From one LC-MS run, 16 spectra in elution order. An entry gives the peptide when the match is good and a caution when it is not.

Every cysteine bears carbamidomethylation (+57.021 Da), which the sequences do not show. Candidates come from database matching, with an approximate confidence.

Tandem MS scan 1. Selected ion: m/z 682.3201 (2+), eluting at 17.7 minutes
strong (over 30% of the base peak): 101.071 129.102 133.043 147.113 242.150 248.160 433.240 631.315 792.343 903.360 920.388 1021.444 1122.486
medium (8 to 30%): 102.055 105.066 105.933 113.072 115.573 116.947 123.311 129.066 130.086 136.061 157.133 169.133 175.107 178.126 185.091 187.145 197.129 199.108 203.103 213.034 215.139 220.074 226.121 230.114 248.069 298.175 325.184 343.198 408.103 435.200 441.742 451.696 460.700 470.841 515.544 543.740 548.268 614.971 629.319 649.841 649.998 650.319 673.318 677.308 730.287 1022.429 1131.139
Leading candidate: GALTTQDEN[Deamidated]GQTK (prob. 0.99)
Source protein: A-kinase anchor protein 8-like (AKAP8L, Q9ULX6) | Residues: 350-362
Ions assigned:
a2: 101.071
E immonium: 102.055
b2: 129.066
y1-H2O: 129.102
y1-NH3: 130.086
y1: 147.113
TT-CO internal: 175.107
TT-H2O internal: 185.091
LT-CO internal: 187.145
LT-H2O internal: 197.129
TT internal: 203.103
LT internal: 215.139
TQ internal: 230.114
b3: 242.150
y2: 248.160
b4-H2O: 325.184
b4: 343.198
y4: 433.240
y8-H2O++: 451.696
y8++: 460.700
y5: 548.268
precursor-H2O++: 673.318
y6: 677.308
y7: 792.343
y8-NH3: 903.360
y8: 920.388
y9: 1021.444
y10: 1122.486

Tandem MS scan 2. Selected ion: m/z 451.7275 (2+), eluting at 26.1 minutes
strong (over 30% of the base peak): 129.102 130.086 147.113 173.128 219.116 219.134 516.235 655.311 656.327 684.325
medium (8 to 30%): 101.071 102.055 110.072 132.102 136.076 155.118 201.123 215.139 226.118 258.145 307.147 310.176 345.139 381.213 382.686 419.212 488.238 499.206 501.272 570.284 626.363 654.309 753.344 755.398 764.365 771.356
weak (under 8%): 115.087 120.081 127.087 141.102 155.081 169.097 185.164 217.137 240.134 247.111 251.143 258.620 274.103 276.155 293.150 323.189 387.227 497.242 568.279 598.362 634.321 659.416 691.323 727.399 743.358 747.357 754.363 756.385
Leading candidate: QRCAPASI (prob. 0.95)
Source protein: Alkyldihydroxyacetonephosphate synthase, peroxisomal (AGPS, O00116) | Residues: 411-418 | Cleavage: one end was not made by the enzyme
Ions assigned:
a1: 101.071
y1: 132.102
y2-H2O: 201.123
y2: 219.134
APA internal: 240.134
b4++: 258.620
b5++: 307.147
y4: 387.227
a4: 488.238
b4-NH3: 499.206
b4: 516.235
a6: 656.327
b6: 684.325
a7: 743.358
b7-H2O: 753.344
y7-H2O: 756.385
b7: 771.356

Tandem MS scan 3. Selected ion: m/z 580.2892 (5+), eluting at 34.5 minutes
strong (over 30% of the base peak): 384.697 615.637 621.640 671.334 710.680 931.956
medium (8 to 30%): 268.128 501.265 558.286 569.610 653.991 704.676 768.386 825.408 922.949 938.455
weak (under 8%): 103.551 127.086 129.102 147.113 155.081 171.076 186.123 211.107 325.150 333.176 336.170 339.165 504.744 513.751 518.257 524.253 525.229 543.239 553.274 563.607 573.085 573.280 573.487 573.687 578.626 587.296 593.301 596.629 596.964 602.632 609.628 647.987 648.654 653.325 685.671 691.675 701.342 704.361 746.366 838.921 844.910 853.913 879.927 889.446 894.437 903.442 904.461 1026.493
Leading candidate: EGGKGPRGETGPAGRP[Oxidation]GEVGPP[Oxidation]GPP[Oxidation]GPAGEK (prob. 0.35); else something unlisted (prob. 0.65)
Ions assigned:
GP-CO internal: 127.086
y1-H2O: 129.102
y1: 147.113
GP internal: 155.081
P[Oxidation]G internal: 171.076
GK internal: 186.123
PP[Oxidation] internal: 211.107
GPP[Oxidation] internal: 268.128
GPP[Oxidation]G internal: 325.150
y3: 333.176
y7++: 336.170
P[Oxidation]GPA internal: 339.165
y8++: 384.697
y5: 501.265
b11-H2O++: 504.744
b11++: 513.751
y11++: 518.257
P[Oxidation]GPAGE internal: 525.229
b12-H2O++: 553.274
y6: 558.286
b18+++: 569.610
y13-H2O++: 587.296
b19+++: 602.632
b20+++: 621.640
y7-H2O: 653.325
b21+++: 653.991
y7: 671.334
b22+++: 691.675
b15++: 704.361
b23+++: 710.680
y8: 768.386
y9: 825.408
b18-H2O++: 844.910
b18++: 853.913
b19-H2O++: 894.437
b19++: 903.442
b20-H2O++: 922.949
b20++: 931.956
y10: 938.455
b11: 1026.493

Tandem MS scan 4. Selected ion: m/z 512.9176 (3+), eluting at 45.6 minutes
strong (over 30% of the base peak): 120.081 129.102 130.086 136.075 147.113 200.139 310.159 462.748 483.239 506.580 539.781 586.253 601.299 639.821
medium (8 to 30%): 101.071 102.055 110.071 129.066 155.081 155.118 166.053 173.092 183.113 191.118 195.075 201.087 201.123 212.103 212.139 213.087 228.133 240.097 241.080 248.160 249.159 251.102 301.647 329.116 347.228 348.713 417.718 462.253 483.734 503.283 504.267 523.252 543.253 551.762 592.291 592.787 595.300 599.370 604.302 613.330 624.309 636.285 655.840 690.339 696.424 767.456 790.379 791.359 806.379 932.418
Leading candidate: QEAELMSREDVTK selected as M+1 (prob. 0.99)
Source protein: Multiple PDZ domain protein (MPDZ, O75970) | Residues: 466-478
Ions assigned:
a1: 101.071
E immonium: 102.055
y1-H2O: 129.102
y1-NH3: 130.086
y1: 147.113
b2-H2O: 240.097
b2-NH3: 241.080
y2: 248.160
y3: 347.228
y7++: 417.718
y4: 462.253
y8++: 483.239
precursor-H2O+++: 506.580
y9++: 539.781
b10-H2O++: 586.253
y10-H2O++: 595.300
y10++: 604.302
b11-NH3++: 636.285
y11++: 639.821

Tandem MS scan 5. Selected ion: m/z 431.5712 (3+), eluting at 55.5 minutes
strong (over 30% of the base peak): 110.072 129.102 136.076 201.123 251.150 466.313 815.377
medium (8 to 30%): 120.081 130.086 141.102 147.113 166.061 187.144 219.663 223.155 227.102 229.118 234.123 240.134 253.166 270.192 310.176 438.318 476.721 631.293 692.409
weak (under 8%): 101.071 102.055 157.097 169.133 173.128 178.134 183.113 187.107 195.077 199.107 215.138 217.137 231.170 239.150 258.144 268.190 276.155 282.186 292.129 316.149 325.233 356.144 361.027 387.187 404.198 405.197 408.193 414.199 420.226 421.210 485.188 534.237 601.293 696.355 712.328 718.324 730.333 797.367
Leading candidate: IRPVPEYQKY (prob. 0.99)
Source protein: Alkyldihydroxyacetonephosphate synthase, peroxisomal (AGPS, O00116) | Residues: 381-390 | Cleavage: one end was not made by the enzyme
Ions assigned:
Q immonium: 101.071
E immonium: 102.055
Y immonium: 136.076
b2-NH3: 253.166
b2: 270.192
b5++: 282.186
y2: 310.176
y6-H2O++: 405.197
y6++: 414.199
y3-H2O: 420.226
y3-NH3: 421.210
a4: 438.318
b4: 466.313
y4: 601.293
b6: 692.409
y5-H2O: 712.328
y5: 730.333

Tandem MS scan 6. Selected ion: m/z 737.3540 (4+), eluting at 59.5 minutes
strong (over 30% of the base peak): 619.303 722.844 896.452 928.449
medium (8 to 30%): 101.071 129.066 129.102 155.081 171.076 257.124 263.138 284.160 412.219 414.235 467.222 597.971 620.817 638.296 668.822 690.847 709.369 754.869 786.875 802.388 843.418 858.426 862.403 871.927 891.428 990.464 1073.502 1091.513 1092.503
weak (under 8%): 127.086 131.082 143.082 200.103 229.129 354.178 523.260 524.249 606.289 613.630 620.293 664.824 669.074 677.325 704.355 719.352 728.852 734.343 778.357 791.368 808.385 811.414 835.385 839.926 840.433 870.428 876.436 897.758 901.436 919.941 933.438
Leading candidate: GAAGPP[Oxidation]GPP[Oxidation]GAAGTP[Oxidation]GLQGM[Oxidation]P[Oxidation]GERGGLGSP[Oxidation]GPK (prob. 0.65); else something unlisted (prob. 0.35)
Ions assigned:
a2: 101.071
GP-CO internal: 127.086
b2: 129.066
y1-H2O: 129.102
AA internal: 143.082
GP internal: 155.081
P[Oxidation]G internal: 171.076
b3: 200.103
a4: 229.129
b4: 257.124
y3-NH3: 284.160
b5: 354.178
P[Oxidation]GLQ internal: 412.219
y4: 414.235
b6: 467.222
b7: 524.249
y19+++: 619.303
y13++: 620.817
y15-CH4SO++: 690.847
y23+++: 719.352
y15++: 722.844
b9: 734.343
y16-NH3++: 778.357
y16++: 786.875
b10: 791.368
y26+++: 808.385
y17-CH4SO++: 811.414
y18-CH4SO++: 839.926
y18-CH4SO++ 13C: 840.433
y17++: 843.418
b11: 862.403
y18++: 871.927
y19-CH4SO++: 896.452
y19-NH3++: 919.941
y19++: 928.449
b12: 933.438
b13: 990.464
b14-H2O: 1073.502
b14: 1091.513

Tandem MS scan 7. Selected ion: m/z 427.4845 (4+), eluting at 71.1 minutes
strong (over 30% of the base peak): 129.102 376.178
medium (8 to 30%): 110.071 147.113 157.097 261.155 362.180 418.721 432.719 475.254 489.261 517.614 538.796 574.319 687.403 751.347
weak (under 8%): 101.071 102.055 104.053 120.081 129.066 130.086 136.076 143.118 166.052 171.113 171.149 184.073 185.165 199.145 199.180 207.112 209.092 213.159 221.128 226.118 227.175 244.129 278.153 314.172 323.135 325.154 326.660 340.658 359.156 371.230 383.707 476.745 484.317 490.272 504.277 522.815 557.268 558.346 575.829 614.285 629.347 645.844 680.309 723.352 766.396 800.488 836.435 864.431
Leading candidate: GVAVDRN[Deamidated]GHIIVVDNK (prob. 0.85); else GVAVDR[Deamidated]NGHIIVVDNK (prob. 0.05)
Too few site-determining ions to place the modification firmly.
Source protein: Tripartite motif-containing protein 3 (TRIM3, O75382) | Residues: 580-595
Ions assigned (first sequence):
H immonium: 110.071
a2: 129.102
y1-NH3: 130.086
VA-CO internal: 143.118
y1: 147.113
b2: 157.097
VA internal: 171.113
VV-CO internal: 171.149
IV-CO internal: 185.165
VV internal: 199.145
II-CO internal: 199.180
IV internal: 213.159
II internal: 227.175
y2-NH3: 244.129
y2: 261.155
VVD internal: 314.172
y3-NH3: 359.156
y3: 376.178
y4: 475.254
y14+++: 517.614
y5: 574.319
y6: 687.403
y7: 800.488

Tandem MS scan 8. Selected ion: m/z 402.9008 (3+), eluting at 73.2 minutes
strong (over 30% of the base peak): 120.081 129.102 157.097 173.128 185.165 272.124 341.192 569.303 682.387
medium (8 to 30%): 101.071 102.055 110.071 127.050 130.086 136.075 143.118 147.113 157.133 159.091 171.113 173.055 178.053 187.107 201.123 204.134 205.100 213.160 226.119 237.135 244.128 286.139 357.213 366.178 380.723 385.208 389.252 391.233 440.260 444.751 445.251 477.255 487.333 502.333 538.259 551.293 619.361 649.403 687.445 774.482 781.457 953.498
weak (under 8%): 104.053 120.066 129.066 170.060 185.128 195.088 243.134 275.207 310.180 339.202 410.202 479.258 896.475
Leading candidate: TMTVSSLAIRK (prob. 0.75); else something unlisted (prob. 0.25)
Ions assigned:
M immonium: 104.053
y1-H2O: 129.102
y1-NH3: 130.086
y1: 147.113
a2: 205.100
y4: 487.333
y6: 687.445
y7: 774.482

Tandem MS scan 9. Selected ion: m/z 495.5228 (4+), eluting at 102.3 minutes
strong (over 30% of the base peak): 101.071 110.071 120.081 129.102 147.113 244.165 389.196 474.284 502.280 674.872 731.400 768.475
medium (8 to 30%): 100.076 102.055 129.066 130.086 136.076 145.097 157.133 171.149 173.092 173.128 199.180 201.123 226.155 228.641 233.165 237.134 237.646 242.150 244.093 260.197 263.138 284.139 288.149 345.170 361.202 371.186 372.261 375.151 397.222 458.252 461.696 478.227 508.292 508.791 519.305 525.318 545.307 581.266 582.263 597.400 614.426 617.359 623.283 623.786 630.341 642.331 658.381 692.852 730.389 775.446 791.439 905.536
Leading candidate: RMTIQDSLQHPWIKPK selected as M+1 (prob. 0.99)
Source protein: Death-associated protein kinase 1 (DAPK1, P53355) | Residues: 263-278
Ions assigned:
Q immonium: 101.071
H immonium: 110.071
y1-H2O: 129.102
y1-NH3: 130.086
y1: 147.113
SL-CO internal: 173.128
SL internal: 201.123
y2-H2O: 226.155
IQ internal: 242.150
QD internal: 244.093
y2: 244.165
PW internal: 284.139
b2: 288.149
a3: 361.202
b3-H2O: 371.186
y3: 372.261
b3: 389.196
PWI internal: 397.222
a4: 474.284
b4: 502.280
y8-NH3++: 508.791
PWIK internal: 525.318
y10++: 617.359
b5: 630.341
y11++: 674.872
y12-NH3++: 730.389
y6: 768.475
y7: 905.536

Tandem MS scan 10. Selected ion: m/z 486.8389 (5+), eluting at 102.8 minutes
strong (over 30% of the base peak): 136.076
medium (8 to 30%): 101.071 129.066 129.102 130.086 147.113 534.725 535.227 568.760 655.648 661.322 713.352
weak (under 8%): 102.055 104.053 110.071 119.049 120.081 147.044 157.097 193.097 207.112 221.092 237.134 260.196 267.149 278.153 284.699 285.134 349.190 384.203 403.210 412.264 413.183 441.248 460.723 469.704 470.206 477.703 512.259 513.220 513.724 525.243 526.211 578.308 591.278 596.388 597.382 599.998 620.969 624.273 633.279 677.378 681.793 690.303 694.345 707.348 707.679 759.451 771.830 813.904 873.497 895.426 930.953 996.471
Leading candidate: GAYGVVRLAYNESEDRHYAMK selected as M+1 (prob. 0.99)
Source protein: Calcium/calmodulin-dependent protein kinase kinase 1 (CAMKK1, Q8N5S9) | Residues: 137-157
Ions assigned:
a2: 101.071
E immonium: 102.055
M immonium: 104.053
H immonium: 110.071
b2: 129.066
y1-H2O: 129.102
y1-NH3: 130.086
Y immonium: 136.076
y1: 147.113
GV internal: 157.097
YG-CO internal: 193.097
YG internal: 221.092
y2: 278.153
y3: 349.190
y6++: 403.210
GVVR internal: 412.264
y7++: 460.723
y8++: 525.243
y9++: 568.760
y10-H2O++: 624.273
y10++: 633.279
y16+++: 661.322
y11-NH3++: 681.793
y11++: 690.303
y18+++: 713.352
y12++: 771.830

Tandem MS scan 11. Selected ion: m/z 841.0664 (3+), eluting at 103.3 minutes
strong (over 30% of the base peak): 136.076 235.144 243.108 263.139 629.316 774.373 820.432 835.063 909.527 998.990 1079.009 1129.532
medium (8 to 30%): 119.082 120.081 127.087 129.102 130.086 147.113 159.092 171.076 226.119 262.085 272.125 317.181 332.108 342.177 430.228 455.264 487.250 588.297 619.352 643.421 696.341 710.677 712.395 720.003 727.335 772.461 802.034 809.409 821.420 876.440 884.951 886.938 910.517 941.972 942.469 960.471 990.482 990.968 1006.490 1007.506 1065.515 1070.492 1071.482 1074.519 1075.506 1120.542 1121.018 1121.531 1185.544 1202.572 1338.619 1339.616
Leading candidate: VYTCNNESEWSQIHENIIRK selected as M+1 (prob. 0.99)
Source protein: Dedicator of cytokinesis protein 3 (DOCK3, Q8IZD9) | Residues: 344-363
Ions assigned:
y1-H2O: 129.102
y1-NH3: 130.086
Y immonium: 136.076
y1: 147.113
W immonium: 159.092
a2: 235.144
TC internal: 262.085
b2: 263.139
y7++: 455.264
y10++: 619.352
y5: 643.421
y11++: 712.395
y6: 772.461
y13++: 820.432
precursor-NH3+++: 835.063
y14-NH3++: 876.440
y14++: 884.951
y7: 909.527
y15++: 941.972
y15++ 13C: 942.469
y16-NH3++: 990.482
y16++: 998.990
y17-NH3++: 1070.492
y17++: 1079.009
y18-H2O++: 1120.542
y18-NH3++: 1121.018
y18++: 1129.532

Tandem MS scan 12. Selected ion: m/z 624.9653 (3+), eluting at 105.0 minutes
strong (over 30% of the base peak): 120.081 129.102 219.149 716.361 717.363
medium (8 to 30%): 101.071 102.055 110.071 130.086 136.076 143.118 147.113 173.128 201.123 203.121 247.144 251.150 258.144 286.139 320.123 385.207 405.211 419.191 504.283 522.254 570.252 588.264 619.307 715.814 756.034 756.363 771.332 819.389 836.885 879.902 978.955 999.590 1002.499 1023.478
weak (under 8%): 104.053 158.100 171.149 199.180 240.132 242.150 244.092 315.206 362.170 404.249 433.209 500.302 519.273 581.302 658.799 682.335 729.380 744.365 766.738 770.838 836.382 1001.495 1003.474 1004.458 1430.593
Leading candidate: ISLQDYEGFHYDKEK selected as M+1 (prob. 0.99)
Source protein: Diacylglycerol kinase iota (DGKI, O75912) | Residues: 731-745
Ions assigned:
Q immonium: 101.071
E immonium: 102.055
H immonium: 110.071
F immonium: 120.081
y1-H2O: 129.102
y1-NH3: 130.086
Y immonium: 136.076
y1: 147.113
a2: 173.128
b2: 201.123
y2-H2O: 258.144
y3: 404.249
y4: 519.273
y5: 682.335
y11++: 715.814
y12-H2O++: 770.838
y12-NH3++: 771.332
y6: 819.389
y13++: 836.382
y13++ 13C: 836.885
y14++: 879.902
y8: 1023.478

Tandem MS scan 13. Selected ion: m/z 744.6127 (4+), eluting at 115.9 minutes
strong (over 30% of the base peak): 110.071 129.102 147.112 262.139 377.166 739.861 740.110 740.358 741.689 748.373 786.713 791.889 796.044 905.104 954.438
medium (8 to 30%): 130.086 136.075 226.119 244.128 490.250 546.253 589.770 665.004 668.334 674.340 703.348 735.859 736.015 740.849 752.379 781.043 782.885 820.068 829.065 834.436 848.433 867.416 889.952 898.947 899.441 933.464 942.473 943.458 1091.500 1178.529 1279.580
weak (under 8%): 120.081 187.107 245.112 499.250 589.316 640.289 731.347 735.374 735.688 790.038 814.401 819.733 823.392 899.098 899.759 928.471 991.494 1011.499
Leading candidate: RLFRHYTVGSYDSLTSHSDYVIDDK selected as M+1 (prob. 0.99)
Source protein: SH3 and multiple ankyrin repeat domains protein 3 (SHANK3, Q9BYB0) | Residues: 621-645
Ions assigned:
H immonium: 110.071
F immonium: 120.081
y1-H2O: 129.102
y1-NH3: 130.086
Y immonium: 136.075
y1: 147.112
y2-H2O: 244.128
y2-NH3: 245.112
y2: 262.139
y3: 377.166
y4: 490.250
b12+++: 499.250
y9++: 546.253
y5: 589.316
y10++: 589.770
y11++: 640.289
b17+++: 674.340
b18+++: 703.348
y13-H2O++: 731.347
precursor-H2O++++: 739.861
precursor-NH3++++: 740.110
precursor-NH3++++ 13C: 740.358
b19+++: 741.689
b12++: 748.373
y6: 752.379
b13-H2O++: 782.885
b13++: 791.889
b20+++: 796.044
b21+++: 829.065
b14++: 848.433
y7: 867.416
b15-H2O++: 889.952
b23+++: 905.104
b16-H2O++: 933.464
b16++: 942.473
y8: 954.438
y9: 1091.500
y10: 1178.529
y11: 1279.580

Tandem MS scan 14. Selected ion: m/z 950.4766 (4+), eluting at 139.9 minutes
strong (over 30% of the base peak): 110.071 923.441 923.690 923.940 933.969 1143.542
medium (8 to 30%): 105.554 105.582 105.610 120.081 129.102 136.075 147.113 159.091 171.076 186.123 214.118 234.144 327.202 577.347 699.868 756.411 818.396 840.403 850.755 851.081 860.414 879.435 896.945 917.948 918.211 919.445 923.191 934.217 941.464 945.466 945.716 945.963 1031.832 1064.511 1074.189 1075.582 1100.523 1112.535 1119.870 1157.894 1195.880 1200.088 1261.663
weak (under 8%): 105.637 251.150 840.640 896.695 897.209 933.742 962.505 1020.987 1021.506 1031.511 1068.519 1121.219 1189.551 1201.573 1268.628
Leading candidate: NVLLHQAGEIWHISASPADRGVLTTCYNRTSDSK selected as M+2 (prob. 0.90)
Source protein: EARP and GARP complex-interacting protein 1 (EIPR1, Q53HC9) | Residues: 58-91
Ions assigned:
H immonium: 110.071
y1-H2O: 129.102
Y immonium: 136.075
y1: 147.113
W immonium: 159.091
a2: 186.123
b2: 214.118
y2: 234.144
b3: 327.202
b5: 577.347
b12++: 699.868
b13++: 756.411
y15++: 879.435
y32++++: 896.695
y32++++ 13C: 896.945
precursor-H2O++++: 945.466
precursor-NH3++++: 945.716
precursor-NH3++++ 13C: 945.963
b9: 962.505
y18++: 1020.987
y28+++: 1031.511
y19++: 1064.511
y29+++: 1074.189
b10: 1075.582
y30+++: 1119.870
b30+++: 1121.219
y21++: 1143.542
y22++: 1200.088
b11: 1261.663
y23++: 1268.628

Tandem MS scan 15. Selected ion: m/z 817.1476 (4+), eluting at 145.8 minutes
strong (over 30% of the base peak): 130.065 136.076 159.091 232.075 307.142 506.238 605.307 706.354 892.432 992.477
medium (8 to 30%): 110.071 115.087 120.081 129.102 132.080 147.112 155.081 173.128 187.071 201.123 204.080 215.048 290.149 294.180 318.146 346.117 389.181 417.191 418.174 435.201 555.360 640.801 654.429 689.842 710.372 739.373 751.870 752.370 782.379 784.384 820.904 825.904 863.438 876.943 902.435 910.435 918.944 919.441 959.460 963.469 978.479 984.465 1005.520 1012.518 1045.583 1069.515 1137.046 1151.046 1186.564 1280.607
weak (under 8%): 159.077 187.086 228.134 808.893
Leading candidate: ACNLNLIGRPSTEHSWFPGYAWTVAQCK selected as M+2 (prob. 0.99)
Source protein: Protein cereblon (CRBN, Q96SW2) | Residues: 365-392
Ions assigned:
H immonium: 110.071
F immonium: 120.081
y1-H2O: 129.102
Y immonium: 136.076
y1: 147.112
PG internal: 155.081
W immonium: 159.091
TV-CO internal: 173.128
TV internal: 201.123
a2: 204.080
NL internal: 228.134
b2: 232.075
y2: 307.142
PGY internal: 318.146
b3: 346.117
PGYA internal: 389.181
y3-H2O: 417.191
y3-NH3: 418.174
y3: 435.201
y4: 506.238
y5: 605.307
y11++: 640.801
y6: 706.354
b15++: 825.904
y7: 892.432
b16-NH3++: 910.435
b16++: 918.944
b16++ 13C: 919.441
y8: 963.469
b17++: 992.477
b19++: 1069.515
b20++: 1151.046
b21++: 1186.564
y11: 1280.607

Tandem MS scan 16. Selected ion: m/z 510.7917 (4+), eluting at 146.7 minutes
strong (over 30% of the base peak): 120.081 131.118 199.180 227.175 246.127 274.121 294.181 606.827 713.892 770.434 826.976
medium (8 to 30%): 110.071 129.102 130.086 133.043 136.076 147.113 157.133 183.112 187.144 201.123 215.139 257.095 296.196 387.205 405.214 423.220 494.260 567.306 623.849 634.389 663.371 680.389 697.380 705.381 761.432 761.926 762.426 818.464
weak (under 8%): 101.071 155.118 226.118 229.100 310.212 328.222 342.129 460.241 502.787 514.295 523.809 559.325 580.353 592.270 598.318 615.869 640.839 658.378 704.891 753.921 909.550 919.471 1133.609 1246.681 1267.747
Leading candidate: LCLLLTLPRLTNHAEFK selected as M+1 (prob. 0.99)
Source protein: WD repeat-containing protein 47 (WDR47, O94967) | Residues: 137-153
Ions assigned:
H immonium: 110.071
F immonium: 120.081
y1-H2O: 129.102
y1-NH3: 130.086
C(cam) immonium: 133.043
y1: 147.113
LT-CO internal: 187.144
LL-CO internal: 199.180
LT internal: 215.139
LL internal: 227.175
a2: 246.127
b2: 274.121
y2: 294.181
LLT-H2O internal: 310.212
LLT internal: 328.222
b3: 387.205
y3-H2O: 405.214
y3: 423.220
y4: 494.260
y10-NH3++: 598.318
y10++: 606.827
y11++: 663.371
precursor+++: 680.389
y12-H2O++: 704.891
y12-NH3++: 705.381
y12++: 713.892
y13-H2O++: 761.432
y13-NH3++: 761.926
y13-NH3++ 13C: 762.426
y13++: 770.434
y14-NH3++: 818.464
y14++: 826.976

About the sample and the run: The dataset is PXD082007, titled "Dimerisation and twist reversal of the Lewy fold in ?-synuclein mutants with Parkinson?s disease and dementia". Species of origin: Homo sapiens. Sample details: material: brain; extract: sarkosyl-insoluble fraction; method: label-free LC-MS/MS, Q Exactive Plus. The proteins had been digested by trypsin. Fragmentation mode: HCD.